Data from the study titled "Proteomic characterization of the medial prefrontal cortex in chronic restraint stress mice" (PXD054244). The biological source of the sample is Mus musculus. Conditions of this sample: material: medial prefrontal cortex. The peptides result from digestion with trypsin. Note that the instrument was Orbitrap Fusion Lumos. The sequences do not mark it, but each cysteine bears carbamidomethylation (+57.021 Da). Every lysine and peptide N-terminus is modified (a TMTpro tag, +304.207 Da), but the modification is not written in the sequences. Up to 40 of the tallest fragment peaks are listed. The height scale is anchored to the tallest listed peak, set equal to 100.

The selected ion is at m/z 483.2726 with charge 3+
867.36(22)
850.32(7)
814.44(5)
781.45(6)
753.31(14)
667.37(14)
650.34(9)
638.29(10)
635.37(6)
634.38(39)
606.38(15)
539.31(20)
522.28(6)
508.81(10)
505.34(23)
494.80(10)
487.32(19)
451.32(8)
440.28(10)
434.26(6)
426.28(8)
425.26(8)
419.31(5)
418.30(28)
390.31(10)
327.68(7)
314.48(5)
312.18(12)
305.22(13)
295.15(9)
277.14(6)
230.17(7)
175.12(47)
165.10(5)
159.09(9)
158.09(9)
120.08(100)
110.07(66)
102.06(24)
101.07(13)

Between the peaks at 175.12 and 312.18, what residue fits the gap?
The step is 137.06; histidine (H) has residue mass 137.06 and matches it.

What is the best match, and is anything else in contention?
1) LSEFQNLHR 99%

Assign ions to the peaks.
* 175.12 = y1
* 312.18 = y2
* 425.26 = y3
* 539.31 = y4
* 667.37 = y5
* 814.44 = y6
* 418.30 = b1
* 505.34 = b2
* 634.38 = b3
* 781.45 = b4
* 158.09 = y1-NH3
* 295.15 = y2-NH3
* 522.28 = y4-NH3
* 650.34 = y5-NH3
* 487.32 = b2-H2O
* 390.31 = a1
* 606.38 = a3
* 101.07 = Q immonium
* 102.06 = E immonium
* 110.07 = H immonium
* 120.08 = F immonium
* 305.22 = tag ion

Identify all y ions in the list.
y1, y2, y3, y4, y5 and y6.

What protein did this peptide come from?
Sorting nexin-25 (Snx25, Q3ZT31), residues 553 to 561.

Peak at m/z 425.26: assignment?
The ion observed at m/z 425.26 is y3. It represents the last 3 residues (LHR), charge 1+.

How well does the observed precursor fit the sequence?
The theoretical value, m/z 483.2707, yields a relative error of +3.8 ppm.